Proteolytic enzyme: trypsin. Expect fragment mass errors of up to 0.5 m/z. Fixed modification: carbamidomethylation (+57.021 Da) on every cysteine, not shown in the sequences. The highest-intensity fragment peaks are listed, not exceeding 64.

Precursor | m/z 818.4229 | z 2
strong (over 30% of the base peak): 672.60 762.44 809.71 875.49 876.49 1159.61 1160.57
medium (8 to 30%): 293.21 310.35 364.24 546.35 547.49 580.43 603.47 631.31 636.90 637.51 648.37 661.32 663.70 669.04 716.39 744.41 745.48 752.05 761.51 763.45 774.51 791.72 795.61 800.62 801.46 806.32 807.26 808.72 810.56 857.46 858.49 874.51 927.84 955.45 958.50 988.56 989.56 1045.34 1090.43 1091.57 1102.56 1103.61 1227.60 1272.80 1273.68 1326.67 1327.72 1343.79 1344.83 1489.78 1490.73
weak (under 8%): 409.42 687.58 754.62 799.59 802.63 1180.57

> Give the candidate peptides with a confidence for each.
YEALGNIITDHVYK [very high]

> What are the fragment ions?
ion	m/z
y12²⁺	672.60
y7	875.49
y10	1159.61
y6	762.44
precursor-H2O²⁺	809.71
y10 isotope	1160.57
y7 isotope	876.49
y9	1102.56
b7	761.51
b7-NH3 or y6-H2O	744.41
y8	988.56
b3	364.24
b12	1326.67
y4	546.35
y5	661.32
b8-NH3 or y7-H2O	857.46
y6 isotope	763.45
y11²⁺	636.90
y8 isotope	989.56
b6-NH3	631.31
b2 or y2-NH3	293.21
y9 isotope	1103.61
y11	1272.80
y12	1343.79
b12 isotope	1327.72
y10²⁺	580.43
y11 isotope	1273.68
y12 isotope	1344.83
b13	1489.78
b8	874.51
b10	1090.43
b9-NH3	958.50
b6	648.37
b11	1227.60
b13 isotope	1490.73
y4 isotope	547.49
y3	409.42

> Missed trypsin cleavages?
Missed cleavages: none.

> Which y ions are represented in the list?
y3, y4, y5, y6, y7, y8, y9, y10, y11 and y12.

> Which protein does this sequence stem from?
Arb2 domain-containing protein (CGI_10003651, K1R8U3), residues 153 to 166; the same sequence is also encoded elsewhere (other genes: 1).